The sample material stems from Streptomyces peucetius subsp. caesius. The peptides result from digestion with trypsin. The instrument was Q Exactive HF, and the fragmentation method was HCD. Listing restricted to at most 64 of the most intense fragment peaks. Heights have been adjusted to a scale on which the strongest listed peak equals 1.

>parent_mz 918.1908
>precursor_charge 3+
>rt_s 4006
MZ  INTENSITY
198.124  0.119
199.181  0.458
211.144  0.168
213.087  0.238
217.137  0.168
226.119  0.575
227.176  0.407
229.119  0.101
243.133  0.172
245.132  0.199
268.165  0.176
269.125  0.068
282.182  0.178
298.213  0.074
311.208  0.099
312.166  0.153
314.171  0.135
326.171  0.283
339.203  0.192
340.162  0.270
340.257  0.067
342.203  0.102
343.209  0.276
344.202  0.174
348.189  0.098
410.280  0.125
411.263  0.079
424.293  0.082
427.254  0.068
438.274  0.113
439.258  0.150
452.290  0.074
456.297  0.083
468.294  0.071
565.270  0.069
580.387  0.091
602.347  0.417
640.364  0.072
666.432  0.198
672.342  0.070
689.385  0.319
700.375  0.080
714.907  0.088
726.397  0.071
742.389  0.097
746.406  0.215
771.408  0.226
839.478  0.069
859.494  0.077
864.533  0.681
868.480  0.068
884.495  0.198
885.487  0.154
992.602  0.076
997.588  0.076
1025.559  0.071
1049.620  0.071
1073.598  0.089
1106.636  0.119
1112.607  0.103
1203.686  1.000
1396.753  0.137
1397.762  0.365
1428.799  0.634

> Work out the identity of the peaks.
y(3): 343.21
y(4): 456.30
y(6): 666.43
y(8): 864.53
y(9)^2: 468.29
y(10): 992.60
y(11): 1049.62
y(12): 1106.64
y(13): 1203.69
y(13)^2: 602.35
y(15): 1428.80
y(15)^2: 714.91
b(2): 245.13
b(3): 344.20
b(7): 700.38
b(8): 771.41
b(9): 884.50
b(10): 997.59
b(11): 1112.61
a(2): 217.14
int PQ-28: 198.12
int LI-28: 199.18
int PL: 211.14
int PQ: 226.12
int LI: 227.18
int ID: 229.12
int PGGG: 269.13
int LPA: 282.18
int ALI: 298.21
int EAL: 314.17
int QPGG: 340.16
int LID: 342.20
int EALI: 427.25
int LVPQ: 438.27

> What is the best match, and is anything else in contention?
MIVVAGEALIDLVPQPGGGAPTPLLPAR
Assignment confidence: 99%

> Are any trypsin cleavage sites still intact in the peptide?
None were missed.

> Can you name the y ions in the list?
y3, y4, y6, y8, y9, y10, y11, y12, y13 and y15.

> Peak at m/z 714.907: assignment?
Ion: y(15)^2. m/z: 714.907. Corresponds to the last 15 residues (PQPGGGAPTPLLPAR), charge 2+.